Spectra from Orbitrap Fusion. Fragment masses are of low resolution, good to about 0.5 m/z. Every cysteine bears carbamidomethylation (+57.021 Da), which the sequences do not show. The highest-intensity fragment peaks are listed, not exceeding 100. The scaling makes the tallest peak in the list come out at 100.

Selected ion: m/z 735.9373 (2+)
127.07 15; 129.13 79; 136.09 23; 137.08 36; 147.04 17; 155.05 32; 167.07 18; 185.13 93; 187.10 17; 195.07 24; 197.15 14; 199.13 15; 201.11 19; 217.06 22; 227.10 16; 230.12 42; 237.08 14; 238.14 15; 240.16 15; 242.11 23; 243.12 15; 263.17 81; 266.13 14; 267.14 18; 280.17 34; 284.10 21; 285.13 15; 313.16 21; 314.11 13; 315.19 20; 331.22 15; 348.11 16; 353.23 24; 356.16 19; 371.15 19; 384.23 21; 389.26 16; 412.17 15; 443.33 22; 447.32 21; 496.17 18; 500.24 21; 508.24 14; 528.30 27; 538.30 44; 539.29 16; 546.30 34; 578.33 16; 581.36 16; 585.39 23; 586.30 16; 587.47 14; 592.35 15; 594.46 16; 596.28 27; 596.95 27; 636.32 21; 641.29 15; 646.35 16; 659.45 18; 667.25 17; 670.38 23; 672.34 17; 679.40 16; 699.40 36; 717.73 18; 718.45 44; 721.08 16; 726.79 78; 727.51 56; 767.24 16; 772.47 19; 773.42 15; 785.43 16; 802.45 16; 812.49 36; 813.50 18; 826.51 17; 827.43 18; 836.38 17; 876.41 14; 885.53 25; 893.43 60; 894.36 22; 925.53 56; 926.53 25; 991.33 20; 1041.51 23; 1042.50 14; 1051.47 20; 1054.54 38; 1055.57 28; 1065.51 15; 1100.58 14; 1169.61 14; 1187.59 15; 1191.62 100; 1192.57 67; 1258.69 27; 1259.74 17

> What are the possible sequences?
LR(+10)HEILLSQSVR(+10)
P(correct): 0.99
Other contenders: n/a

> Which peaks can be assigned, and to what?
185.13 [y1], 284.10 [y2], 371.15 [y3], 586.30 [y5], 699.40 [y6], 812.49 [y7], 925.53 [y8], 1054.54 [y9], 1191.62 [y10], 596.28 [y10^2], 679.40 [y11^2], 280.17 [b2], 546.30 [b4], 659.45 [b5], 772.47 [b6], 885.53 [b7], 1100.58 [b9], 1187.59 [b10], 167.07 [y1-H2O], 266.13 [y2-H2O], 267.14 [y2-NH3], 353.23 [y3-H2O], 263.17 [b2-NH3], 528.30 [b4-H2O], 641.29 [b5-H2O], 1169.61 [b10-H2O], 389.26 [a3], 726.79 [prec-H2O^2], 813.50 [y7 iso1], 926.53 [y8 iso1], 1055.57 [y9 iso1], 1192.57 [y10 iso1]

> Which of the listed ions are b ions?
b2, b4, b5, b6, b7, b9 and b10.